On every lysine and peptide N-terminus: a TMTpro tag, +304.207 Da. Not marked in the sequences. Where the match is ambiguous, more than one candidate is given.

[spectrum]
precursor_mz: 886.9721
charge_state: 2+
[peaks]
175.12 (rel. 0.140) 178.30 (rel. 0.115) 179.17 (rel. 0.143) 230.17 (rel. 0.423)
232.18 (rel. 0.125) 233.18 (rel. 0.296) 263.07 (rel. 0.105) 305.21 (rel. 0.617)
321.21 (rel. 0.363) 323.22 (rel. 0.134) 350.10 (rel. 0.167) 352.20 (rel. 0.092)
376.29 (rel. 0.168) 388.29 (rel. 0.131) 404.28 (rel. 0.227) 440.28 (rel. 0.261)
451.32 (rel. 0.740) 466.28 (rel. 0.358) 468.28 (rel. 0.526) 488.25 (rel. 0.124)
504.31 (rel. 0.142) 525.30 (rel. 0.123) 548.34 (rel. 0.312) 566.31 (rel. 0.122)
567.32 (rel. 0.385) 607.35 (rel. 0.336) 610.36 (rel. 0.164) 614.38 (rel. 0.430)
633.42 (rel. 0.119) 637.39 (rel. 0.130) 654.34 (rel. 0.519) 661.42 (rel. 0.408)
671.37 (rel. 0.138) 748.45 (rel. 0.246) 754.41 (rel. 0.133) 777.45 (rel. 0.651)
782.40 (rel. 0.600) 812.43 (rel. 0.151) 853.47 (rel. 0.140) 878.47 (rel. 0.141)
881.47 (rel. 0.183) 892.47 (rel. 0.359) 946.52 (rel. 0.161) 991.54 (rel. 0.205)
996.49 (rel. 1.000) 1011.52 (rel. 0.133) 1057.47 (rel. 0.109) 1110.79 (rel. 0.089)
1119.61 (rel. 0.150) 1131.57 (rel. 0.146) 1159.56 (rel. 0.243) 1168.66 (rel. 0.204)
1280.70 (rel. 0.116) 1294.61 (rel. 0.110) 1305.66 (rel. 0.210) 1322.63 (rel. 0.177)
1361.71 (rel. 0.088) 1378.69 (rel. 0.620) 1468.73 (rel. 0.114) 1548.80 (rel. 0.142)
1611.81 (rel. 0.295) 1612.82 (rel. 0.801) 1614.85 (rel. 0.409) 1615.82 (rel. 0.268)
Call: YGEQVDYYK
Assignment confidence: 0.99
Mods: only the fixed ones
Elemental formula: C70[13C]14H123N13[15N]4O24
Calculated mass: 1771.9278 Da
Share of listed intensity explained: 44%
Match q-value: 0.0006
Source protein: Ras GTPase-activating-like protein IQGAP1 (Iqgap1, Q9JKF1)
Protein positions: 1520-1528
Taxon: Mus musculus
Observed mass: 1771.930 Da
Residues the ladder does not order: none
Labelled peaks: 451.32 (y1 +K), 614.38 (y2 +Y), 777.45 (y3 +Y), 892.47 (y4 +D), 991.54 (y5 +V), 1119.61 (y6 +Q), 1305.66 (y8 +GE), 468.28 (b1 +Y), 525.30 (b2 +G), 654.34 (b3 +E), 782.40 (b4 +Q), 881.47 (b5 +V), 996.49 (b6 +D), 1159.56 (b7 +Y), 1322.63 (b8 +Y), 440.28 (a1), 754.41 (a4), 853.47 (a5), 1131.57 (a7), 305.21 (whole tag)

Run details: Origin (species): Mus musculus. Recorded for this sample: strain: C57BL/6J; genotype: wild type; mixed in run: ages 6, 15, 24 and 30 months. Digestion of the proteins employed trypsin. The instrument in this experiment was Orbitrap Fusion Lumos.